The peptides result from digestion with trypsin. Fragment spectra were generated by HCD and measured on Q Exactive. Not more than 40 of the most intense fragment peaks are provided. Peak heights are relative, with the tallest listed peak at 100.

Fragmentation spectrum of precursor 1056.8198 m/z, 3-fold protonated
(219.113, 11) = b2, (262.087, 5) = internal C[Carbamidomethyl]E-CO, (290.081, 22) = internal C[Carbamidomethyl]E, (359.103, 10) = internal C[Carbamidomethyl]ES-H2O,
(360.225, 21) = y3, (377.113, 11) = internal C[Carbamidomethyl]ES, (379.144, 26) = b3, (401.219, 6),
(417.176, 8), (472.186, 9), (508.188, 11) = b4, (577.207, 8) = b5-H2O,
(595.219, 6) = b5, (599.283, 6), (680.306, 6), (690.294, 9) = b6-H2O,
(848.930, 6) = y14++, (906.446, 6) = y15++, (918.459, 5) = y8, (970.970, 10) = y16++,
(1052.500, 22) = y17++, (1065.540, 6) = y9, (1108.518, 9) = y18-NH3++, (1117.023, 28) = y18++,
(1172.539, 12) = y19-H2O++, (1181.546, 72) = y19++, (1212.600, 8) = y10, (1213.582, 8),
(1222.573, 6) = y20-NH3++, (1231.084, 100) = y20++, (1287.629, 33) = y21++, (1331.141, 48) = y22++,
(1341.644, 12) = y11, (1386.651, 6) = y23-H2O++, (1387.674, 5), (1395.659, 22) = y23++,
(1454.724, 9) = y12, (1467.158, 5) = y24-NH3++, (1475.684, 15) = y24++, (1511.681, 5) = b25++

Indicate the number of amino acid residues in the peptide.
26 residues long.

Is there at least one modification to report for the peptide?
Yes, report carbamidomethylation on C3.

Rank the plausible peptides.
FAC[Carbamidomethyl]ESIVEEYEDELIEFFSREADNVK (99%)

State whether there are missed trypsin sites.
Cleavage did not occur after R20; the total is 1.

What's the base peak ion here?
At m/z 1231.084: y20++, corresponding to the last 20 residues (VEEYEDELIEFFSREADNVK), charge 2+.

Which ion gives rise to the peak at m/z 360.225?
m/z 360.225: y3, the last 3 residues (NVK), charge 1+.

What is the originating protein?
Protein canopy homolog 2 (Cnpy2, Q9QXT0), residues 135 to 160.